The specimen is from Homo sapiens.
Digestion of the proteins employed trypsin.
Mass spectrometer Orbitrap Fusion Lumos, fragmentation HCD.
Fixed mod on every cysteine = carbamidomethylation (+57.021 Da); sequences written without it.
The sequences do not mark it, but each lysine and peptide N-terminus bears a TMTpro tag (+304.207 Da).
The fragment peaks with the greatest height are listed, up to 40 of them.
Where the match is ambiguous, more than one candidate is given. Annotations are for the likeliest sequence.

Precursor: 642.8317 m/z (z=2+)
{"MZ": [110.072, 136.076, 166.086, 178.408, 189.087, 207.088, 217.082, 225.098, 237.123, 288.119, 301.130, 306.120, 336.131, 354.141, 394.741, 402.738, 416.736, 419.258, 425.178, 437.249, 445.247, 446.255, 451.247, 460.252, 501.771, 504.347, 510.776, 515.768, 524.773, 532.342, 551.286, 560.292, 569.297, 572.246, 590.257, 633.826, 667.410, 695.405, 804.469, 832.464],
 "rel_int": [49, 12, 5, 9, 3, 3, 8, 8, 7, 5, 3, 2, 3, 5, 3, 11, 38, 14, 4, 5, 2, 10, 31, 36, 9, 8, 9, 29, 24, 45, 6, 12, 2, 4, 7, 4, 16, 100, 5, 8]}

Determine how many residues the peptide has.
The peptide has 8 residues.

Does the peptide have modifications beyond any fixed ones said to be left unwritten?
No, none to report.

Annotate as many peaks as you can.
166.086: y1
237.123: y2
590.257: y5
419.258: b1
532.342: b2
695.405: b3
832.464: b4
416.736: b4++
460.252: b5++
524.773: b6++
560.292: b7++
572.246: y5-H2O
451.247: b5-H2O++
515.768: b6-H2O++
551.286: b7-H2O++
504.347: a2
667.410: a3
804.469: a4
633.826: prec-H2O++
189.087: int(SE-CO)
207.088: int(HS-H2O)
217.082: int(SE)
225.098: int(HS)
288.119: int(SEA)
301.130: int(YH)
336.131: int(HSE-H2O)
354.141: int(HSE)
425.178: int(HSEA)
110.072: immonium H
136.076: immonium Y

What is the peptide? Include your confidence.
NLYHSEAF
Confidence: 99%

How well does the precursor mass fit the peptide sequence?
The calculated value is m/z 642.8308, and the resulting error is +1.4 ppm.

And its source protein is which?
Alpha-1-antiproteinase (SERPINA1, P34955, Bos taurus), residues 158 to 165.